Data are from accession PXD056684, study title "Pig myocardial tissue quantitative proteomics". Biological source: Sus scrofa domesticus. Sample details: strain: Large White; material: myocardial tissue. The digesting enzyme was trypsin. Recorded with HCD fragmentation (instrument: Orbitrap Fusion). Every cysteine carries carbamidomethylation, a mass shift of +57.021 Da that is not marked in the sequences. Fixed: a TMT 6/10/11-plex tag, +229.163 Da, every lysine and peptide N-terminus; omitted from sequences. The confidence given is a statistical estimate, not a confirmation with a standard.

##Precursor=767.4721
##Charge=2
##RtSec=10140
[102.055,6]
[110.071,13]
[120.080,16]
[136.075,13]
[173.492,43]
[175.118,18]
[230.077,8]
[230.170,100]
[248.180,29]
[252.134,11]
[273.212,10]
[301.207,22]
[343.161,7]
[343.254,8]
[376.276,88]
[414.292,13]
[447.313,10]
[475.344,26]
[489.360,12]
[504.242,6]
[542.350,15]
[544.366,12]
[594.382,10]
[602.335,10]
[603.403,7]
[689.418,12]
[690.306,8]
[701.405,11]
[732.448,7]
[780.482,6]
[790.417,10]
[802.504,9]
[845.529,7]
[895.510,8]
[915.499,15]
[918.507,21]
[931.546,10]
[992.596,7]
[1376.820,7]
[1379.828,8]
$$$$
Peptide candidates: {"ALQFLEQVK": "very high"}
Precursor mass error: -2.3 ppm
Explained intensity: 54%
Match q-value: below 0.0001
Fragment assignments: 102.055 (Imm-E); 120.080 (Imm-F); 230.170 (cleaved tag); 273.212 (a1); 301.207 (b1); 376.276 (y1); 414.292 (b2); 475.344 (y2); 542.350 (b3); 603.403 (y3); 689.418 (b4); 732.448 (y4); 802.504 (b5); 845.529 (y5); 931.546 (b6); 992.596 (y6)